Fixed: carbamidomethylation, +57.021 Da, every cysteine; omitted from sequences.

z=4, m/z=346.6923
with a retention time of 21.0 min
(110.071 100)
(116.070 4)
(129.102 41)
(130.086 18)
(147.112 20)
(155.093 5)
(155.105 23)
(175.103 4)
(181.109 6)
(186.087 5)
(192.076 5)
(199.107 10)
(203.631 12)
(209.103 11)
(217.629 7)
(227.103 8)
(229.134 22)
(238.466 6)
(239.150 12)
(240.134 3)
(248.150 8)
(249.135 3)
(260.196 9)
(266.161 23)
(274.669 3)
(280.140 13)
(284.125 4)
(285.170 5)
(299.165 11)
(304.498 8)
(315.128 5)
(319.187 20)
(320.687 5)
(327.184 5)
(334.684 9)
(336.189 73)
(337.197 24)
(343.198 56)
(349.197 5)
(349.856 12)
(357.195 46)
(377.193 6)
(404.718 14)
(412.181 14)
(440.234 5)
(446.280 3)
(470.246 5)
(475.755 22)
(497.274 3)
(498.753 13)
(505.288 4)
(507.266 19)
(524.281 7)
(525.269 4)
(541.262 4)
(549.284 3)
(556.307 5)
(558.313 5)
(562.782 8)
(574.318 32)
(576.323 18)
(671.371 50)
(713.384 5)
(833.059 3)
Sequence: HKAPAAHPEGQLK
How sure: 0.99
Other candidates: none close
Modified residues: none
Elemental formula: C61H98N20O17
Monoisotopic mass: 1382.7419 Da
Mass error: -1.3 ppm
Intensity explained: 76%
Bond coverage: 11 of 12
Source protein: Nucleobindin-1 (NUCB1, Q02818)
Order not fixed by the main ion series: H1-K2
Fragment assignments: 110.071 [imm(H)], 129.102 [y1-H2O], 130.086 [y1-NH3], 147.112 [y1], 181.109 [int. AH-CO], 186.087 [int. GQ], 199.107 [int. PE-CO], 209.103 [int. AH], 217.629 [b4++], 227.103 [int. PE], 238.466 [b7+++], 240.134 [int. APA], 248.150 [b2-H2O], 249.135 [b2-NH3], 260.196 [y2], 266.161 [b2], 280.140 [int. AAH], 284.125 [int. PEG], 315.128 [int. EGQ], 319.187 [b3-H2O], 327.184 [y6-H2O++], 336.189 [y6++], 337.197 [b3], 349.856 [y10+++], 357.195 [b7++], 377.193 [int. PAAH], 404.718 [y7++], 412.181 [int. PEGQ], 440.234 [y8++], 470.246 [b9++], 475.755 [y9++], 498.753 [b10++], 505.288 [b5], 524.281 [y10++], 525.269 [int. PEGQL], 556.307 [y5-H2O], 558.313 [b6-H2O], 562.782 [b11++], 574.318 [y5], 576.323 [b6], 671.371 [y6], 713.384 [b7]

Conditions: Organism(s): Homo sapiens. Frag. method: HCD.